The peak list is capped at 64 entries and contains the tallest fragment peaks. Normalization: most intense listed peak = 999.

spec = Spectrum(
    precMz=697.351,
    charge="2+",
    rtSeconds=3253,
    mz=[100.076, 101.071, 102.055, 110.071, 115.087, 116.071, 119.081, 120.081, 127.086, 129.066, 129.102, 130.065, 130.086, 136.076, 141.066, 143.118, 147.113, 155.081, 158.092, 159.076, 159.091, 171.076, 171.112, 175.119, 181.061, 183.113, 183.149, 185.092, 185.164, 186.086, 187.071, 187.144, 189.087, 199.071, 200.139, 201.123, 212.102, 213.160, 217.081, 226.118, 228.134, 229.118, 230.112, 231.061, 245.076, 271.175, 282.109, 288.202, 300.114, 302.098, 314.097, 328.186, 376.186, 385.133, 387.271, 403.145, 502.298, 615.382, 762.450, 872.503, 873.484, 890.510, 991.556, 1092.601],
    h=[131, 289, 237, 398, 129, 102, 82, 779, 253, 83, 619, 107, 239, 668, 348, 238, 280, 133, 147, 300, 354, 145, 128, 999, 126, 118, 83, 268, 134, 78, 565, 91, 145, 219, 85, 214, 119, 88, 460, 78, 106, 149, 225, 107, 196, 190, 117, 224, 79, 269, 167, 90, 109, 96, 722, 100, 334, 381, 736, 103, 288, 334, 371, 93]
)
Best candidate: ADDTTQFLDVIR
Certainty: 0.99
Elemental formula: C60H96N16O22
Bond coverage: 10 of 11
Residues whose order the peaks leave open: A1-D2
Peak identities: 101.071 [immonium Q]; 120.081 [immonium F]; 158.092 [y_1-NH3]; 159.076 [a_2]; 175.119 [y_1]; 185.164 [int(VI-CO)]; 187.071 [b_2]; 189.087 [int(DT-CO)]; 199.071 [int(DT-H2O)]; 201.123 [int(LD-CO)]; 212.102 [int(TQ-H2O)]; 213.160 [int(VI)]; 217.081 [int(DT)]; 229.118 [int(LD)]; 230.112 [int(TQ)]; 231.061 [int(DD)]; 271.175 [y_2-NH3]; 288.202 [y_2]; 302.098 [b_3]; 328.186 [int(LDV)]; 376.186 [int(FLD)]; 385.133 [b_4-H2O]; 387.271 [y_3]; 403.145 [b_4]; 502.298 [y_4]; 615.382 [y_5]; 762.450 [y_6]; 872.503 [y_7-H2O]; 873.484 [y_7-NH3]; 890.510 [y_7]; 991.556 [y_8]; 1092.601 [y_9]

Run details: Proteins were proteolysed with trypsin. The fragmentation method was HCD.